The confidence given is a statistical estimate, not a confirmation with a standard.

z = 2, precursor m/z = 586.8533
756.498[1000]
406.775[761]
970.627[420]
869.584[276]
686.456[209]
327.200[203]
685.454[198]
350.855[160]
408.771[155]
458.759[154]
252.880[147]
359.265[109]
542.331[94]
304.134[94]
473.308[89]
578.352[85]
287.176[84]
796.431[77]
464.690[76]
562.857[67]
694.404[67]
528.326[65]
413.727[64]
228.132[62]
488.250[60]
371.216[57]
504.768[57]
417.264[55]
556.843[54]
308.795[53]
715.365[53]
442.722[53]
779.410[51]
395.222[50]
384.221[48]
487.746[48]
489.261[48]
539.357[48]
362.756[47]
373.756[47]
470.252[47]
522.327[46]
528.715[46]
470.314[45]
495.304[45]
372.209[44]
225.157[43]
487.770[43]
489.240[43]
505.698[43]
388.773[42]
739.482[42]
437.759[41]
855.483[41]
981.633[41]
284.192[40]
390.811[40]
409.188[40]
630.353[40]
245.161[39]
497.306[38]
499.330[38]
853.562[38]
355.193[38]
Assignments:
304.134  b3
359.265  y3
470.252  b5-H2O
473.308  y4
488.250  b5
542.331  y10-H2O++
578.352  precursor-NH3++
685.454  y6
739.482  y7-NH3
756.498  y7
796.431  b8-H2O
869.584  y8
970.627  y9
Sequence: AMTLAVLNVLK
P(correct): 99%
Mods: none | Elemental formula: C53H97N13O14S | Calculated monoisotopic mass: 1171.6999 Da | Stretches of unproven order: A1-M2, V6-L7, V9-K11

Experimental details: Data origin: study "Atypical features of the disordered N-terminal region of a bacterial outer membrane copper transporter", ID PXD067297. This one is from Caulobacter vibrioides NA1000. The protein sample was treated with trypsin for digestion. The mass spectrometer was timsTOF Pro.